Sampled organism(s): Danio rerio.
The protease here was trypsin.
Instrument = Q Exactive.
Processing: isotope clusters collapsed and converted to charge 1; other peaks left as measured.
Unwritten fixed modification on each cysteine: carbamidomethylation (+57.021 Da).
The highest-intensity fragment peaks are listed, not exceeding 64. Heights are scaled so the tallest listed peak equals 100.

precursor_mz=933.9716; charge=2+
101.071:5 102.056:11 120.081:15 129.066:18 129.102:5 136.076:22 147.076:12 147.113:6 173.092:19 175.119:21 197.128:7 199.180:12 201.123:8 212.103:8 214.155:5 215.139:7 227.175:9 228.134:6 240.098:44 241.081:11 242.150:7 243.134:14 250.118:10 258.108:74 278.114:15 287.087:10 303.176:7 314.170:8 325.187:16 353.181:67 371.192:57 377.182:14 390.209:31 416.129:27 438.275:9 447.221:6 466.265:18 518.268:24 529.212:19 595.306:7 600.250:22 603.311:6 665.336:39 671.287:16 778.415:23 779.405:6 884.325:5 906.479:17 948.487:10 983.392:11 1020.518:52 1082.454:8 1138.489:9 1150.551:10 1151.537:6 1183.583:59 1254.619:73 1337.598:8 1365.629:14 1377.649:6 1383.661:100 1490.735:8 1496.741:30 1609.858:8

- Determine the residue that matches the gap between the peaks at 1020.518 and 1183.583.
  The residue matching the gap of 163.065 is tyrosine (Y), residue mass 163.063.

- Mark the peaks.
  {"y1 +R": 175.119, "y2 +Q": 303.176, "y3 +S": 390.209, "y4 +Q": 518.268, "y5 +F": 665.336, "y6 +L": 778.415, "y7 +Q": 906.479, "y8 +N": 1020.518, "y9 +Y": 1183.583, "y10 +A": 1254.619, "y11 +E": 1383.661, "y12 +I": 1496.741, "b2 +EQ": 258.108, "b3 +L": 371.192, "b2-H2O": 240.098, "b2-NH3": 241.081, "b3-H2O": 353.181, "b4-H2O": 466.265, "b5-H2O": 595.306, "a1": 102.056, "LI-CO internal": 199.180, "QL-CO internal": 214.155, "IE-CO internal": 215.139, "LI internal": 227.175, "QL internal": 242.150, "IE internal": 243.134, "YN-CO internal": 250.118, "YN internal": 278.114, "IEA internal": 314.170, "imm(Q)": 101.071, "imm(F)": 120.081, "imm(Y)": 136.076}

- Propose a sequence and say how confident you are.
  {"EQLIEAYNQLFQSQR": "99%"}

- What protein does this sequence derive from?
  peptidylprolyl isomerase (fkbp3, Q503C0), residues 56 to 70.

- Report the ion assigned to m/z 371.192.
  m/z 371.192, ion b3, the first 3 residues (EQL), charge 1+.

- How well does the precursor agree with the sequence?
  Calculation gives m/z 933.9709, hence an error of +0.8 ppm.